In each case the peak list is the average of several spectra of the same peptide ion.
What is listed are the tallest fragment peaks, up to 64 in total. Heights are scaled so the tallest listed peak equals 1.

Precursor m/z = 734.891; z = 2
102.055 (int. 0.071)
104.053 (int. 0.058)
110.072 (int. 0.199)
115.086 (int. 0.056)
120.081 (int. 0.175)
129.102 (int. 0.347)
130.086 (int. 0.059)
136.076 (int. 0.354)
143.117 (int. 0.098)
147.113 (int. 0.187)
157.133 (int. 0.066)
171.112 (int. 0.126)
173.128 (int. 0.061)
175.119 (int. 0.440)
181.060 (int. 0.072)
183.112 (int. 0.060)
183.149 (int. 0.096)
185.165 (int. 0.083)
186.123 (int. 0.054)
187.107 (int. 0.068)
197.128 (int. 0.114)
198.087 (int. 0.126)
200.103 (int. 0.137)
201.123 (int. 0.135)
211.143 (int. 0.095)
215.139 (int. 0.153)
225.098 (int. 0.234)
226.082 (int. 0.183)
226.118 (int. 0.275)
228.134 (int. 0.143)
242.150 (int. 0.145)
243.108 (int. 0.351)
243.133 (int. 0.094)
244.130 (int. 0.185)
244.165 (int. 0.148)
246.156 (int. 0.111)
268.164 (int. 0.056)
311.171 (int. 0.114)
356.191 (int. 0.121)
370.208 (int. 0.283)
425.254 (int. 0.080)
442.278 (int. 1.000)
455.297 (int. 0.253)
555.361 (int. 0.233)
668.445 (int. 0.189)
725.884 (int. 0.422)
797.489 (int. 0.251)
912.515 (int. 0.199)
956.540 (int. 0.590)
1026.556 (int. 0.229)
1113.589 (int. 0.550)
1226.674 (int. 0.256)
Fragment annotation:
175.12 → y_1
246.16 → y_2
442.28 → y_4
555.36 → y_5
668.45 → y_6
797.49 → y_7
912.52 → y_8
1026.56 → y_9
1113.59 → y_10
1226.67 → y_11
243.11 → b_2
356.19 → b_3
425.25 → y_4-NH3
225.10 → b_2-H2O
226.08 → b_2-NH3
725.88 → p-H2O++
143.12 → int VA-CO
171.11 → int VA
173.13 → int LS-CO
183.11 → int LS-H2O
183.15 → int LP-CO
197.13 → int PV
201.12 → int LS
211.14 → int LP
215.14 → int EL-CO
228.13 → int NL
243.13 → int EL
268.16 → int PVA
102.06 → imm E
Candidate peptides:
  QNLSNDELLPVAR | 0.99
Modified residues: none
Share of listed intensity explained: 60%

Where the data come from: Sample species: Escherichia coli. Fragmentation used: HCD.